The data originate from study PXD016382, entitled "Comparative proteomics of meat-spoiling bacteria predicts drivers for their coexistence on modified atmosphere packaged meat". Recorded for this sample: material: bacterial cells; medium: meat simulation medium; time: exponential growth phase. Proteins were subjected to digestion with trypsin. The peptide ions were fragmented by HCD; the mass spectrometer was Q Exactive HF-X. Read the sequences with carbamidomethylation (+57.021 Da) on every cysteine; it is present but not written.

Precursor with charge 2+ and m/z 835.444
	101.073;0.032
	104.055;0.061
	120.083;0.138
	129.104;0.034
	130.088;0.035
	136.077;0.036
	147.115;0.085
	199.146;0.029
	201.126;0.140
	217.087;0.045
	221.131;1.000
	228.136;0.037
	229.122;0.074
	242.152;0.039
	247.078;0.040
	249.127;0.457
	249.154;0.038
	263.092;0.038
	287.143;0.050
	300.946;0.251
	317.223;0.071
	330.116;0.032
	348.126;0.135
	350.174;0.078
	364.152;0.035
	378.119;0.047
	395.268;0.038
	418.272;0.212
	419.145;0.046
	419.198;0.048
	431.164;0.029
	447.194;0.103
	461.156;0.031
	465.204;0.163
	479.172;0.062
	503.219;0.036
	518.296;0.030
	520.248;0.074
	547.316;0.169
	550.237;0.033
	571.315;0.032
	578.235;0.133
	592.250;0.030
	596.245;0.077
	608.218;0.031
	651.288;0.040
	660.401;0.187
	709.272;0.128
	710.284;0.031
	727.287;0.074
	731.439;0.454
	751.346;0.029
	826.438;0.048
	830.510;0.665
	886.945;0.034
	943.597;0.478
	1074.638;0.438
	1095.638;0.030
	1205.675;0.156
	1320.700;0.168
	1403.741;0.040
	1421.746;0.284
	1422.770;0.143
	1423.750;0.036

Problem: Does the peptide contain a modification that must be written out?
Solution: No modifications to list.

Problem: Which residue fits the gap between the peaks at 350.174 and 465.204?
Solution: Taking the difference yields 115.030, in agreement with aspartate (D), residue mass 115.027.

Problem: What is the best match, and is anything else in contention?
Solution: TFTDMMIVALETGLK
Certainty: 99%

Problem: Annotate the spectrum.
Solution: [(104.055, "imm(M)"), (120.083, "imm(F)"), (129.104, "y1-H2O+"), (130.088, "y1-NH3+"), (147.115, "y1+"), (221.131, "a2+"), (247.078, "DM internal"), (249.127, "b2+"), (263.092, "MM internal"), (317.223, "y3+"), (330.116, "TDM-H2O internal"), (348.126, "TDM internal"), (350.174, "b3+"), (378.119, "DMM internal"), (418.272, "y4+"), (447.194, "b4-H2O+"), (465.204, "b4+"), (479.172, "TDMM internal"), (547.316, "y5+"), (578.235, "b5-H2O+"), (596.245, "b5+"), (660.401, "y6+"), (709.272, "b6-H2O+"), (727.287, "b6+"), (731.439, "y7+"), (826.438, "precursor-H2O++"), (830.510, "y8+"), (943.597, "y9+"), (1074.638, "y10+"), (1205.675, "y11+"), (1320.700, "y12+"), (1403.741, "y13-H2O+"), (1421.746, "y13+")]

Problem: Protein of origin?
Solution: Purine nucleoside phosphorylase DeoD-type (deoD, A0AAW9K0Y2, Carnobacterium maltaromaticum), residues 220 to 234.